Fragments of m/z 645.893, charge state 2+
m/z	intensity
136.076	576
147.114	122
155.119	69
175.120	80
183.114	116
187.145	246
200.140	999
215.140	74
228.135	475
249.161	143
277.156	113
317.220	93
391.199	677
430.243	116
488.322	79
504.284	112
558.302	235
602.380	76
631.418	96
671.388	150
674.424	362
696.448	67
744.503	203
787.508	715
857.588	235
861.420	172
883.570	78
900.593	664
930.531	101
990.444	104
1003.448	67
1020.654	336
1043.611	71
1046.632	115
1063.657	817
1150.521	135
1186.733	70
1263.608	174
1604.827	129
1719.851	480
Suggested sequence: NLYIISVK[+43.0058]GIK (highly likely)
Modified residues: carbamylation on K8
Molecular formula: C60H103N15O16
Theoretical neutral mass: 1289.7707 Da
Explained intensity: 63%
Cleavages seen: 7 of 10
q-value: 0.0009
Precursor neutral mass: 1289.771 Da
Residues the ladder does not order: N1-L2, S6-V7, G9-I10
Fragment matches: 147.114 = y1, 317.220 = y3, 488.322 = y4, 674.424 = y6, 787.508 = y7, 900.593 = y8, 1063.657 = y9, 228.135 = b2, 391.199 = b3, 504.284 = b4, 883.570 = y8-NH3, 1046.632 = y9-NH3, 200.140 = a2, 249.161 = int. LY-CO, 277.156 = int. LY, 136.076 = immonium Y

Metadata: The sample was prepared from Homo sapiens. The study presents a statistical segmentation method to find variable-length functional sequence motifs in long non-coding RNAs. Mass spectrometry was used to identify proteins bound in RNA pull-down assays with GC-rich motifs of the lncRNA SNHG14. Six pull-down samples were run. The peptides result from digestion with trypsin. The instrument used was Orbitrap Exploris 480. Note that fragments of known charge are reported as if singly charged.